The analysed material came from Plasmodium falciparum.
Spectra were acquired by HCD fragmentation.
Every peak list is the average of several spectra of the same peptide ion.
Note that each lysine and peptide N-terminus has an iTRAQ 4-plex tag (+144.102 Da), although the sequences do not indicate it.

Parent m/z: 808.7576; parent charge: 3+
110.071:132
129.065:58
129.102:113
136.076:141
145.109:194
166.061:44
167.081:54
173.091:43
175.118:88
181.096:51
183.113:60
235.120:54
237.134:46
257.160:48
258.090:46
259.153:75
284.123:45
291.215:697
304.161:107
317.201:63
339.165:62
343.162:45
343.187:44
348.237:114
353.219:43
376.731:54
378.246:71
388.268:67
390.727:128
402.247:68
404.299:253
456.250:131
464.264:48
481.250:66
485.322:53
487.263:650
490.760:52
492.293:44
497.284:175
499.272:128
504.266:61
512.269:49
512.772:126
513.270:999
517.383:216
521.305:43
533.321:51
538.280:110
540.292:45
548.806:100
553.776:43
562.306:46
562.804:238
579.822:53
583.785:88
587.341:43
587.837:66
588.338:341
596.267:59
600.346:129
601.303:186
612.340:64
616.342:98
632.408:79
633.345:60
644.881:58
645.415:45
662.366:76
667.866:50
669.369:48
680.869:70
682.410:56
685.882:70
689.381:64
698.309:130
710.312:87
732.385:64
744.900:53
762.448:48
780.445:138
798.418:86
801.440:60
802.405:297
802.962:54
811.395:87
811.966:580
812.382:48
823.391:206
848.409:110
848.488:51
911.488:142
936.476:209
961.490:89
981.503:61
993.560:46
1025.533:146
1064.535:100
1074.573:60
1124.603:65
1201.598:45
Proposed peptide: KFSEMNVVHQILNYEER
Match confidence: near certain
Mods: only the fixed ones
Theoretical neutral mass: 2423.2511 Da
Matched intensity: 35%
Peaks accounted for:
y1	175.118
y2	304.161
y4	596.267
y5	710.312
y6	823.391
y7	936.476
y8	1064.535
y9	1201.598
y9^2	601.303
b4	780.445
b4^2	390.727
b5	911.488
b5^2	456.250
b6	1025.533
b6^2	513.270
b7	1124.603
b7^2	562.804
b8^2	612.340
b9^2	680.869
b10^2	744.900
b11^2	801.440
b3-H2O^2	317.201
b4-H2O	762.448
b6-H2O^2	504.266
VVHQ internal	464.264
HQIL internal	492.293
immonium H	110.071
immonium Y	136.076
intact tag	145.109